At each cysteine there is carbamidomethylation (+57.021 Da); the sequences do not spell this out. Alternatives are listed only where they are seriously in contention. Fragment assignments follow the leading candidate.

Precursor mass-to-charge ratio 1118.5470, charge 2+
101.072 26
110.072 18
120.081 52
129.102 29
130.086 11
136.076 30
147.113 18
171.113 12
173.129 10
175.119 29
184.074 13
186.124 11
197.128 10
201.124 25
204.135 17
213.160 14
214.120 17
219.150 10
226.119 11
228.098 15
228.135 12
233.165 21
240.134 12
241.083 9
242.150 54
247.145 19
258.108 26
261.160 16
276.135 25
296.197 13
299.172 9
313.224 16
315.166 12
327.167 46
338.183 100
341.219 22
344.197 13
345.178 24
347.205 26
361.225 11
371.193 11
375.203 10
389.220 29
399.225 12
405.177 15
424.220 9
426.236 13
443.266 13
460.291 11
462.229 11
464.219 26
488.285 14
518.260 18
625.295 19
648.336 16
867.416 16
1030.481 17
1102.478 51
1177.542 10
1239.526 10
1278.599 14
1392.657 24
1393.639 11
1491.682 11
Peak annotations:
- y1 +R, 175.119
- y3 +TA, 347.205
- y4 +D, 462.229
- y5 +Y, 625.295
- y7 +LE, 867.416
- y8 +Y, 1030.481
- y9 +F, 1177.542
- y10 +T, 1278.599
- y11 +N, 1392.657
- b2 +LF, 261.160
- b3 +Q, 389.220
- b4 +E, 518.260
- a2, 233.165
- a3, 361.225
- int(VNT), 315.166
- int(QEL), 371.193
- int(FQE), 405.177
- int(FYL), 424.220
- Q immonium, 101.072
- F immonium, 120.081
- Y immonium, 136.076
Assignment: LFQELNVNTFYLEYDTAR [0.99]
Molecular formula: C103H150N24O32
Theoretical neutral mass: 2235.0848 Da
Precursor error: -2.4 ppm
Share of listed intensity explained: 33%
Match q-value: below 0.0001
Residues the ladder does not order: L1-F2, L5-V7, L12-E13, T16-A17

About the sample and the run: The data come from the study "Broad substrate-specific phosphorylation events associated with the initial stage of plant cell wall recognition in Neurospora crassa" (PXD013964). The sample derives from Neurospora crassa. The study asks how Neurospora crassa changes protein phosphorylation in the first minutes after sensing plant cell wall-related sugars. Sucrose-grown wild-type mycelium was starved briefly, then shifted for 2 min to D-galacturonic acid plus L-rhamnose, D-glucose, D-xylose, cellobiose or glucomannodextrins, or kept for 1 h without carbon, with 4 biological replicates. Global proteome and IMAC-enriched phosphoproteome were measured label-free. The sample: strain: FGSC 2489; genotype: wild type; medium: Vogel's salts, pre-grown on 2% sucrose; treatment: D-galacturonic acid + L-rhamnose; dose: 1 mM each; time: 2 minute. The protease here was trypsin. The instrument in this experiment was Q Exactive.